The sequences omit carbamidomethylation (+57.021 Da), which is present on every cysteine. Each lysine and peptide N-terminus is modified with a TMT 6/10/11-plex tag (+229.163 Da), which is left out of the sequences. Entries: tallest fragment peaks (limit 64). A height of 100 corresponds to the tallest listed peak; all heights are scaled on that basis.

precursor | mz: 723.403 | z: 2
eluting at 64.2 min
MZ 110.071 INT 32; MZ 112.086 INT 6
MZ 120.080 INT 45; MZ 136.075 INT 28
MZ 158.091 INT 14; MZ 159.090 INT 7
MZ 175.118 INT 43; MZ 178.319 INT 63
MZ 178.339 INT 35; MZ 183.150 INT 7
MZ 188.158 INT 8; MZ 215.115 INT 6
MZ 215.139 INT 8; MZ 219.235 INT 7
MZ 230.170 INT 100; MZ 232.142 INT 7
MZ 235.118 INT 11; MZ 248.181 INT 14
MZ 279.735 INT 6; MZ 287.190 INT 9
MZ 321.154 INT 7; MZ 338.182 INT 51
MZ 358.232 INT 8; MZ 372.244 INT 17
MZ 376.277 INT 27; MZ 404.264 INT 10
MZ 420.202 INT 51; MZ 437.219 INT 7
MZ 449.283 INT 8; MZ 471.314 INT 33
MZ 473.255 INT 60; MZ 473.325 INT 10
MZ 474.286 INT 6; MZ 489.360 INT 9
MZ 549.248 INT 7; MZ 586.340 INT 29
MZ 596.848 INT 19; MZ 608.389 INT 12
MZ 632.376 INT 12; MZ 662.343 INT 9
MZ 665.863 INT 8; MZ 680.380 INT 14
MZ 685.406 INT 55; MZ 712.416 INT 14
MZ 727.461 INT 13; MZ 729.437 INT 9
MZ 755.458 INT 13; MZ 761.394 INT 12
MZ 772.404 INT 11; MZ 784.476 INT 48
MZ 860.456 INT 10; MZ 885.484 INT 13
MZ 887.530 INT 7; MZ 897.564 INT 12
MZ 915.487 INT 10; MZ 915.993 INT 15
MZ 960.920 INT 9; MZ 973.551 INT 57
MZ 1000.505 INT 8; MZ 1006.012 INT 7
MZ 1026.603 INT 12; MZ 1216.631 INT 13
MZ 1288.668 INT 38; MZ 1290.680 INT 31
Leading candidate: GADLVVIEGMGR, 0.99
Mods: only the fixed ones
Monoisotopic mass: 1444.7911 Da
Backbone bonds with an ion: 10 of 11
From protein: 4'-phosphopantetheine phosphatase (PANK4, Q9NVE7)
Location: 717-728
Residues whose order the peaks leave open: G9-M10
What each peak is: [(175.118, "y1"), (232.142, "y2"), (420.202, "y4"), (549.248, "y5"), (761.394, "y7"), (860.456, "y8"), (973.551, "y9"), (287.190, "b1"), (358.232, "b2"), (473.255, "b3"), (586.340, "b4"), (685.406, "b5"), (784.476, "b6"), (897.564, "b7"), (1026.603, "b8"), (158.091, "y1-NH3"), (215.115, "y2-NH3"), (112.086, "imm(R-NH3)"), (230.170, "whole tag")]

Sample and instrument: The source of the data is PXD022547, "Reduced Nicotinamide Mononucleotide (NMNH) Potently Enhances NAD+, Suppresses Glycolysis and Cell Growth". The biological source of the sample is Homo sapiens. Recorded for this sample: material: cultured cells. The sample was digested using trypsin. The mass spectrometer used was Orbitrap Fusion Lumos, with HCD as the fragmentation method.